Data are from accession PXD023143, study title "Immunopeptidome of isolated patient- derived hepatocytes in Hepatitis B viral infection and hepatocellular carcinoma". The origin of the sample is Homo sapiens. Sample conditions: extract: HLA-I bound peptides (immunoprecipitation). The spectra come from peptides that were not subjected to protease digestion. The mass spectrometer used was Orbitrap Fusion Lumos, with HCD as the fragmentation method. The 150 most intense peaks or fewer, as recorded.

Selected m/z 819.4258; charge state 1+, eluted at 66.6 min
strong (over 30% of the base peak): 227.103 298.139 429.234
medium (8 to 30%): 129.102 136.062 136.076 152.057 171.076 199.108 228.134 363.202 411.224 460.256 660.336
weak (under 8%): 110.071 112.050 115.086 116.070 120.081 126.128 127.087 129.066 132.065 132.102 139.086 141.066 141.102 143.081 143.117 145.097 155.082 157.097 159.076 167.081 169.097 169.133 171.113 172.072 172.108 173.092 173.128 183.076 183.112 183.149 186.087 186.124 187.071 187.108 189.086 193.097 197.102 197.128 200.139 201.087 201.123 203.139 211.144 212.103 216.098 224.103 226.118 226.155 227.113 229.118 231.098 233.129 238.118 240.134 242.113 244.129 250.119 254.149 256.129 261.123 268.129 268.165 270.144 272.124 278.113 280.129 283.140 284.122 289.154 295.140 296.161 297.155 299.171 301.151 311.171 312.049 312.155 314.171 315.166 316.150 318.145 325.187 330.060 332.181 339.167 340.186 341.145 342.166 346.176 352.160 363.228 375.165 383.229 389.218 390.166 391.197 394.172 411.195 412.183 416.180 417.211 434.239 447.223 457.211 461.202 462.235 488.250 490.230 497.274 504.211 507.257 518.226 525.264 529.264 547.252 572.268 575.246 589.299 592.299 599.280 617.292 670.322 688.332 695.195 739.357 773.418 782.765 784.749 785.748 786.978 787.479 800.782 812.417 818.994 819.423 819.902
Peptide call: LGGYPEAI (firm, 99%)
PTMs: none
Chemical formula: C38H58N8O12
Calculated mass: 818.4174 Da
Precursor mass error: +1.3 ppm
Share of listed intensity explained: 45%
Bond coverage: 6 of 7
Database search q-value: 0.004
From protein: Carbamoyl-phosphate synthase [ammonia], mitochondrial (CPS1, P31327)
Residues: 77-84
Precursor neutral mass: 818.419 Da
Order taken from the database: L1-G2
Identified fragments:
mz,ion
132.10,y1
136.08,imm(Y)
143.12,a2
171.11,b2
200.14,a3
203.14,y2
228.13,b3
278.11,internal GGY
280.13,internal PEA-H2O
298.14,internal PEA
314.17,y3-H2O
318.15,internal GYP
332.18,y3
363.20,a4
375.17,internal GGYP
390.17,internal YPE
391.20,b4
411.22,y4-H2O
429.23,y4
460.26,a5
461.20,internal YPEA
488.25,b5
589.30,a6
592.30,y5
599.28,b6-H2O
617.29,b6
660.34,a7
670.32,b7-H2O
688.33,b7
819.42,prec